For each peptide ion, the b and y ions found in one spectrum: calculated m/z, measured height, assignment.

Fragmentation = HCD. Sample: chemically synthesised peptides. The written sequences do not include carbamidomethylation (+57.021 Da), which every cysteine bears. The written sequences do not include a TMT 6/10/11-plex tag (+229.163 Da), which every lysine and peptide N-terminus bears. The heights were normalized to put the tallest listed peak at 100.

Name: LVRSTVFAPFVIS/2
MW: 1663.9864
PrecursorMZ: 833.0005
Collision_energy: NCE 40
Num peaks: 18
219.134 8 y2
343.254 7 b1
442.323 5 b2
443.290 15 b6^2
516.824 45 b7^2
552.342 100 b8^2
562.324 1 y5
598.424 4 b3
600.869 96 b9^2
674.403 54 b10^2
685.456 1 b4
723.937 6 b11^2
786.503 3 b5
885.572 9 b6
1032.640 13 b7
1103.677 28 b8
1347.799 8 b10
1446.867 1 b11

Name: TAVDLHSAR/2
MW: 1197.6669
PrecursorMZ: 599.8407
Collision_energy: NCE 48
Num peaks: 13
175.119 39 y1
246.156 9 y2
331.218 16 b1
333.188 10 y3
402.255 21 b2
433.750 2 b6^2
470.247 8 y4
501.323 11 b3
583.331 40 y5
616.350 100 b4
698.358 3 y6
729.434 22 b5
868.464 3 y8

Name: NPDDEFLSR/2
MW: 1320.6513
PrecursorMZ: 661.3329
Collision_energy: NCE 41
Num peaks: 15
175.119 74 y1
262.151 18 y2
344.213 100 b1
375.235 11 y3
441.266 7 b2
522.303 45 y4
556.293 31 b3
651.346 84 y5
671.320 80 b4
766.373 63 y6
800.362 86 b5
881.400 9 y7
947.431 34 b6
978.453 49 y8
1060.515 4 b7

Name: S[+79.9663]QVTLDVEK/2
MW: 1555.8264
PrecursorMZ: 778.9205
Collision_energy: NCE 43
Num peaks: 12
376.276 100 y1
397.169 20 b1
505.318 38 y2
525.227 2 b2
604.387 51 y3
624.296 3 b3
719.414 21 y4
832.498 10 y5
933.545 14 y6
953.454 1 b6
1032.614 3 y7
1160.672 1 y8

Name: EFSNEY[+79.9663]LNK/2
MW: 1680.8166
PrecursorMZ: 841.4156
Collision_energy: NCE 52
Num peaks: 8
359.213 100 b1
376.276 20 y1
490.319 11 y2
506.281 23 b2
593.313 16 b3
603.403 4 y3
707.356 16 b4
836.399 7 b5

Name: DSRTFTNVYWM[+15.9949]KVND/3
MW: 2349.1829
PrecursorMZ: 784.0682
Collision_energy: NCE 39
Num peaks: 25
134.045 2 y1
248.088 10 y2
294.669 14 b3^2
345.197 51 b1
347.156 2 y3
418.727 5 b5^2
432.229 5 b2
469.251 9 b6^2
526.272 100 b7^2
575.806 52 b8^2
588.330 4 b3
657.338 50 b9^2
689.378 2 b4
704.414 21 y4
707.355 5 y9^2
750.378 14 b10^2
836.446 2 b5
851.449 3 y5
937.494 3 b6
1037.529 2 y6
1051.537 13 b7
1150.605 8 b8
1200.592 1 y7
1313.669 9 b9
1499.748 2 b10